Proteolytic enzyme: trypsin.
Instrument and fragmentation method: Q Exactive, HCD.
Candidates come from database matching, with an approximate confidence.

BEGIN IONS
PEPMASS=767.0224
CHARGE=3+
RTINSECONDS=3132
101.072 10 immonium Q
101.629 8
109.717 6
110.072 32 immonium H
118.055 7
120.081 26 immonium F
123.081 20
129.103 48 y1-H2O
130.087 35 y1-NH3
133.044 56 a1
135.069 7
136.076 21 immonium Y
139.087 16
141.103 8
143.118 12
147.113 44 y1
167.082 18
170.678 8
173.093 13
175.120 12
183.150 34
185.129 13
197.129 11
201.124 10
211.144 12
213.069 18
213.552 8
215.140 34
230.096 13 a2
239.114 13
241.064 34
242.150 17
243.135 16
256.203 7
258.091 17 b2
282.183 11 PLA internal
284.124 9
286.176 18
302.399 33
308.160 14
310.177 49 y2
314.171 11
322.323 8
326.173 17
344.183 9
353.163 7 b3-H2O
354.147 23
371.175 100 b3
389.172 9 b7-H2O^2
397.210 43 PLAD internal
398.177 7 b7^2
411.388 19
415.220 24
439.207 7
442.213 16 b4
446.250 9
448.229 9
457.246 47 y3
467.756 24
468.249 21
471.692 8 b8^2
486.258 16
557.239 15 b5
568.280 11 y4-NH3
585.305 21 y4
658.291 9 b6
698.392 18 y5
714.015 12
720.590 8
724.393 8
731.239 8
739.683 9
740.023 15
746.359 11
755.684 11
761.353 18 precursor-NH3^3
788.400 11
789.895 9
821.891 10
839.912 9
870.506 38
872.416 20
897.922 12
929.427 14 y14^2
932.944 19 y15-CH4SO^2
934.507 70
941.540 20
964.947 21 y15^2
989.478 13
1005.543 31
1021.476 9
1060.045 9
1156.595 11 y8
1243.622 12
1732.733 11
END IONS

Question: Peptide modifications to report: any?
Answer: Yes, report carbamidomethylation on C1, oxidation on M8 and a diglycine remnant of ubiquitin on K13.

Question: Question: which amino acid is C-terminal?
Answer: Lysine (K)

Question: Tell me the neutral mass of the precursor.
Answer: 2298.045 Da. Working: subtract the proton mass 1.00728 from the m/z, then multiply by 3.

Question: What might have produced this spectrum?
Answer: C[+57.0215]PLADTHM[+15.9949]NSSEK[+114.0429]LQFYK - confident

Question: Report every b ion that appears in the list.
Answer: b2, b3, b4, b5, b6, b7 and b8.

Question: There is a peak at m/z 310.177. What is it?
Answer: m/z 310.177 corresponds to y2, i.e. the last 2 residues (YK), charge 1+.

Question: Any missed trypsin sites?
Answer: None were missed.